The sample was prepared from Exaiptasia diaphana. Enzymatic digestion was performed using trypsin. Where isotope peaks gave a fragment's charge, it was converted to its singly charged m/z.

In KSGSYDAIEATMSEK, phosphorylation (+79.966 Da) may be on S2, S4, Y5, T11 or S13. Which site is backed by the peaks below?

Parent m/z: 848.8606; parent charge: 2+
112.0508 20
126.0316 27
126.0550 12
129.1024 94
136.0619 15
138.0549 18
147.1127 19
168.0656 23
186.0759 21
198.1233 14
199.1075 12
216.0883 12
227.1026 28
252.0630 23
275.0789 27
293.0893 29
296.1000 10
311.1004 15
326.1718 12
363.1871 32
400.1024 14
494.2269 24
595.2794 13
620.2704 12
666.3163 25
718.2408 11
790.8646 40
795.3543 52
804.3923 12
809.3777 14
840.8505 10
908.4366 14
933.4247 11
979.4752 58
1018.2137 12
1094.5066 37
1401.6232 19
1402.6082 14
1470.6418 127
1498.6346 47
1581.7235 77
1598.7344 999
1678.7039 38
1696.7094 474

For b2 at 296.1000 and y13 at 1401.6232, S2 gives a match and placement on S4 gives none. A modification at S2 accounts for b2 at 296.1000 and y13 at 1401.6232, whereas one at Y5 does not. Checked against y7 at 795.3543, y9 at 979.4752 and y10 at 1094.5066: S2 fits, no fit for T11. Modified at S2: KS(+79.97)GSYDAIEATMSEK.

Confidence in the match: fairly confident
Marked peaks: 129.1024 [y1-H2O]; 147.1127 [y1]; 198.1233 [b2-H3PO4]; 296.1000 [b2]; 363.1871 [y3]; 494.2269 [y4]; 595.2794 [y5]; 620.2704 [b6-H3PO4]; 666.3163 [y6]; 718.2408 [b6]; 795.3543 [y7]; 804.3923 [b8-H3PO4]; 908.4366 [y8]; 933.4247 [b9-H3PO4]; 979.4752 [y9]; 1094.5066 [y10]; 1401.6232 [y13]; 1470.6418 [y14-H3PO4]; 1696.7094 [precursor]